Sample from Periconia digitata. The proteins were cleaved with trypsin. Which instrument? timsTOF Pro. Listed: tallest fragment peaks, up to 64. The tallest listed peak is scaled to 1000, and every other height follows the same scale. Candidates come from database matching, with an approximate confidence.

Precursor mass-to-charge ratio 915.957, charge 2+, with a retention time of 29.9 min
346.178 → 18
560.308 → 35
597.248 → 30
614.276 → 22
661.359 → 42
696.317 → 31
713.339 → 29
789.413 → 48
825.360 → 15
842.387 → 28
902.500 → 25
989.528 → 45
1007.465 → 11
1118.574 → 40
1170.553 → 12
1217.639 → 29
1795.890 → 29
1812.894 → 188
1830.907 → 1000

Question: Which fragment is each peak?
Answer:
346.178,y3
560.308,y5
597.248,b5-NH3
614.276,b5
661.359,y6
696.317,b6-NH3
713.339,b6
789.413,y7
825.360,b7-NH3
842.387,b7
902.500,y8
989.528,y9
1118.574,y10
1170.553,b10
1217.639,y11
1830.907,prec

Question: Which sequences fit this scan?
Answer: QLENEVESLQTTIGNR 99%

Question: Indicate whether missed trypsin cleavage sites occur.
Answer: Missed sites: 0.

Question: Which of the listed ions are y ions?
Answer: y3, y5, y6, y7, y8, y9, y10 and y11.